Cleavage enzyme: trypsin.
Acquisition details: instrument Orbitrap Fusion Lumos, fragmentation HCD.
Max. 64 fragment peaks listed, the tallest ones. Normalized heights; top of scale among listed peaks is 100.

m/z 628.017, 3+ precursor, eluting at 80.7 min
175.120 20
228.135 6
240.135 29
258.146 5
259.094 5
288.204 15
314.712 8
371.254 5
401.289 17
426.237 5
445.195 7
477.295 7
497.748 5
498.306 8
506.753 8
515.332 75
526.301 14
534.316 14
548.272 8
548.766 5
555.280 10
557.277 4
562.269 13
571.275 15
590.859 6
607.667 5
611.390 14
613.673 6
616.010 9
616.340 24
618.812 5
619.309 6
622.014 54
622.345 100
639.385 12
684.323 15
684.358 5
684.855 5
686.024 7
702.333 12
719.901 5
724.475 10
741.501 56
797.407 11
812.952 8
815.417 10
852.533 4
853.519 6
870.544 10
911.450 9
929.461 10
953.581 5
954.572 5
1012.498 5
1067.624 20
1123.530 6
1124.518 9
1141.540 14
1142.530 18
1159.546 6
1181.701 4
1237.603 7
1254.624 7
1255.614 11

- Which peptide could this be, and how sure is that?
  1) EKSVEELNT(-h2o)ELLNLLR (confidence 90%)

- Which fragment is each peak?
  y1 at 175.120, y2 at 288.204, y3 at 401.289, y4 at 515.332, y5^2+ at 314.712, y6 at 741.501, y6^2+ at 371.254, y7 at 870.544, y8 at 953.581, y8^2+ at 477.295, y9 at 1067.624, y9^2+ at 534.316, y10^2+ at 590.859, y12^2+ at 719.901, y14^2+ at 812.952, b2 at 258.146, b6 at 702.333, b7 at 815.417, b8 at 929.461, b9 at 1012.498, b9^2+ at 506.753, b10 at 1141.540, b10^2+ at 571.275, b11 at 1254.624, b12^2+ at 684.358, y4-NH3 at 498.306, y5-NH3 at 611.390, y6-NH3 at 724.475, y7-H2O at 852.533, y7-NH3 at 853.519, b2-H2O at 240.135, b4-H2O at 426.237, b5-H2O at 555.280, b6-H2O at 684.323, b7-H2O at 797.407, b8-H2O at 911.450, b9-H2O^2+ at 497.748, b10-H2O at 1123.530, b10-NH3 at 1124.518, b10-H2O^2+ at 562.269, b11-NH3 at 1237.603, b11-H2O^2+ at 618.812, b11-NH3^2+ at 619.309, precursor-H2O^3+ at 622.014, precursor-NH3^3+ at 622.345, int LN at 228.135, int EE at 259.094, int SVEE at 445.195, b12^2+ iso1 at 684.855

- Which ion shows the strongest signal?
  m/z 622.345 = precursor-NH3^3+; the whole peptide after loss of ammonia.

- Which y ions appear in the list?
  y1, y2, y3, y4, y5, y6, y7, y8, y9, y10, y12 and y14.